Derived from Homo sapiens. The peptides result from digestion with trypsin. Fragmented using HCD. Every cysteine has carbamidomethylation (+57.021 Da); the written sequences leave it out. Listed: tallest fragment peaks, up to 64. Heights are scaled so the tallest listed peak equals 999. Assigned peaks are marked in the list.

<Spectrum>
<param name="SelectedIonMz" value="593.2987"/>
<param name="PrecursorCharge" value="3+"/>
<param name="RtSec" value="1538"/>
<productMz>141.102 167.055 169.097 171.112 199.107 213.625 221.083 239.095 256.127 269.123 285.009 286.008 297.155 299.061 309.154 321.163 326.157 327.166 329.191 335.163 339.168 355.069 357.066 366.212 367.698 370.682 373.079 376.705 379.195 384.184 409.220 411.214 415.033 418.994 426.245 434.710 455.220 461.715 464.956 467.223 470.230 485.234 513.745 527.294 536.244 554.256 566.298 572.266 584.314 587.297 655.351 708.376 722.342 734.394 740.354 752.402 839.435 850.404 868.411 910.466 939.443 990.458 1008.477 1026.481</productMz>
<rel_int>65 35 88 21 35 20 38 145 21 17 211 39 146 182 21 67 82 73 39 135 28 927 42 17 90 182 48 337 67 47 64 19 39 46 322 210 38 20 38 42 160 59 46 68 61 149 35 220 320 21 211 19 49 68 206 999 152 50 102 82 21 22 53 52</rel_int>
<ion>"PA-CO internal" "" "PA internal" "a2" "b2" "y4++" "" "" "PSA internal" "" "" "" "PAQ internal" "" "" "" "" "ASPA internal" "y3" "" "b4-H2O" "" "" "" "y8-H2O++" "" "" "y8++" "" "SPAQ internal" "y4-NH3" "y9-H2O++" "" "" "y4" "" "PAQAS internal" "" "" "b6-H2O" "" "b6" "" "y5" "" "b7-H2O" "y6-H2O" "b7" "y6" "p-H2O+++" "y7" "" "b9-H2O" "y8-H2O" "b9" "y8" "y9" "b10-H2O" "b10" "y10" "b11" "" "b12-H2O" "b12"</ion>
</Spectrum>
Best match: TPSAGASPAQASPAGTPPGR
ID confidence: very strong
Monoisotopic mass: 1776.8755 Da | Precursor error: -0.7 ppm | Protein match: Transmembrane protease serine 13 (TMPRSS13, Q9BYE2) | Residues: 14-33 | Taxon: Homo sapiens